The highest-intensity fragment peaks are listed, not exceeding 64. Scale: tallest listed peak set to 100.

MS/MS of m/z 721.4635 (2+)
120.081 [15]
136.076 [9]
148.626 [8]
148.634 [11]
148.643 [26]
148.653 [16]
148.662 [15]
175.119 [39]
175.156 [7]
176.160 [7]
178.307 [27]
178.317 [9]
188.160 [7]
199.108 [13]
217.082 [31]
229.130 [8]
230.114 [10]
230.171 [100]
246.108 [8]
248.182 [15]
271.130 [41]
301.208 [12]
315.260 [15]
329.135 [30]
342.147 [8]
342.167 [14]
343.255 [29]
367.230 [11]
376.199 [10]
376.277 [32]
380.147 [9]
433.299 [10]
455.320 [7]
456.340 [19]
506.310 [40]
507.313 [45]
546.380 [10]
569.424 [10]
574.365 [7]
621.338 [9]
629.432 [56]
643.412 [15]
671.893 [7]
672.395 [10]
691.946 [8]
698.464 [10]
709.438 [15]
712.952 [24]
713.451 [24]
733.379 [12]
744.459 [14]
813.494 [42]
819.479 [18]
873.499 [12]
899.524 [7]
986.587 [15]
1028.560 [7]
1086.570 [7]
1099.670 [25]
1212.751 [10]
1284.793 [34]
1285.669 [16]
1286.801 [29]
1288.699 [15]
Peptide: [TMT6plex]-LLIEDK[TMT6plex]PR - high, 99%
Monoisotopic mass: 1440.9070 Da
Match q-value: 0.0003
Protein: Small ribosomal subunit protein uS3c (rps3, P56798)
Protein positions: 83-90
Annotated peaks:
120.081 [15] (none)
136.076 [9] (none)
148.626 [8] (none)
148.634 [11] (none)
148.643 [26] (none)
148.653 [16] (none)
148.662 [15] (none)
175.119 [39] (y1)
175.156 [7] (none)
176.160 [7] (none)
178.307 [27] (none)
178.317 [9] (none)
188.160 [7] (none)
199.108 [13] (none)
217.082 [31] (none)
229.130 [8] (none)
230.114 [10] (none)
230.171 [100] (cleaved tag)
246.108 [8] (none)
248.182 [15] (none)
271.130 [41] (none)
301.208 [12] (none)
315.260 [15] (a1)
329.135 [30] (none)
342.147 [8] (none)
342.167 [14] (none)
343.255 [29] (b1)
367.230 [11] (none)
376.199 [10] (none)
376.277 [32] (none)
380.147 [9] (none)
433.299 [10] (none)
455.320 [7] (none)
456.340 [19] (b2)
506.310 [40] (none)
507.313 [45] (none)
546.380 [10] (none)
569.424 [10] (b3)
574.365 [7] (none)
621.338 [9] (none)
629.432 [56] (y3)
643.412 [15] (none)
671.893 [7] (none)
672.395 [10] (none)
691.946 [8] (none)
698.464 [10] (b4)
709.438 [15] (none)
712.952 [24] (precursor-NH3++)
713.451 [24] (precursor-NH3++ isotope)
733.379 [12] (none)
744.459 [14] (y4)
813.494 [42] (b5)
819.479 [18] (none)
873.499 [12] (y5)
899.524 [7] (none)
986.587 [15] (y6)
1028.560 [7] (none)
1086.570 [7] (none)
1099.670 [25] (y7)
1212.751 [10] (none)
1284.793 [34] (none)
1285.669 [16] (none)
1286.801 [29] (none)
1288.699 [15] (none)

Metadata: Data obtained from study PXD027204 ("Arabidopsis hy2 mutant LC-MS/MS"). The sample was taken from Arabidopsis thaliana. Conditions of this sample: strain: Col-4; material: seedlings; genotype: wild type; medium: half-strength Murashige and Skoog, 1% sucrose, agar; fraction: 5. Peptides were generated by digestion with trypsin. Fragment spectra were generated by HCD and measured on Orbitrap Fusion Lumos.